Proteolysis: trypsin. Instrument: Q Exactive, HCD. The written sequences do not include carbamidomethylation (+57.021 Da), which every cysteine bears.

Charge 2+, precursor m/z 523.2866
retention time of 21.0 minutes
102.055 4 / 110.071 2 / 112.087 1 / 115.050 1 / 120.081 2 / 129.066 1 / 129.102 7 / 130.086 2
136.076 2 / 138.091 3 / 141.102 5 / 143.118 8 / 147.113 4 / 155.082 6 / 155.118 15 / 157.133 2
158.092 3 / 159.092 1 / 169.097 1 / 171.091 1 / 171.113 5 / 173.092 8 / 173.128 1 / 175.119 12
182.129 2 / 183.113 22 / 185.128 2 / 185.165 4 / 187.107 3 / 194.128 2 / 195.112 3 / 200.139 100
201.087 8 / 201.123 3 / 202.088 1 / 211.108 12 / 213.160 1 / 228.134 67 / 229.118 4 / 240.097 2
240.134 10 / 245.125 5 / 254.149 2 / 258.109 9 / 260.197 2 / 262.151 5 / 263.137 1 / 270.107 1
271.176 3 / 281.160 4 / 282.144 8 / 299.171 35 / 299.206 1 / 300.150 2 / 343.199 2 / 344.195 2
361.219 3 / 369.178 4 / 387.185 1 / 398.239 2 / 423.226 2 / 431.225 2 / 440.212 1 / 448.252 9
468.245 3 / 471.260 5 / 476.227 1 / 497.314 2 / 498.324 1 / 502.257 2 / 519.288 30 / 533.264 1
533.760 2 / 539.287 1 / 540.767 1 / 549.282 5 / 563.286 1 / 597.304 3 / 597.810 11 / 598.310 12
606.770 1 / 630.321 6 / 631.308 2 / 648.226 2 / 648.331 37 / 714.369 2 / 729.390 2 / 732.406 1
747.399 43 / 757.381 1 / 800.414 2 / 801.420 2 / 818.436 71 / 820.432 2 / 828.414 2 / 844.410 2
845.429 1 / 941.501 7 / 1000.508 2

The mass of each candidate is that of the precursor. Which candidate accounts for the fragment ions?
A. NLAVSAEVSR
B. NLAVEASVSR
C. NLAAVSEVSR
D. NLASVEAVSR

NLAVEASVSR (B).

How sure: 0.99
Peak identities: [(102.055, "immonium E"), (112.087, "immonium R-NH3"), (143.118, "internal AV-CO"), (157.133, "internal LA-CO"), (158.092, "y1-NH3+"), (169.097, "internal SV-H2O"), (171.113, "internal AV"), (173.092, "internal EA-CO"), (175.119, "y1+"), (185.128, "internal LA"), (187.107, "internal SV"), (200.139, "a2+"), (201.087, "internal EA"), (201.123, "internal VE-CO"), (211.108, "b2-NH3+"), (228.134, "b2+"), (229.118, "internal VE"), (245.125, "y2-NH3+"), (262.151, "y2+"), (271.176, "a3+"), (281.160, "b3-H2O+"), (282.144, "b3-NH3+"), (299.171, "b3+"), (344.195, "y3-NH3+"), (361.219, "y3+"), (387.185, "internal VEAS"), (398.239, "b4+"), (431.225, "y4-NH3+"), (448.252, "y4+"), (502.257, "y5-NH3+"), (519.288, "y5+"), (630.321, "y6-H2O+"), (631.308, "y6-NH3+"), (648.331, "y6+"), (729.390, "y7-H2O+"), (747.399, "y7+"), (818.436, "y8+")]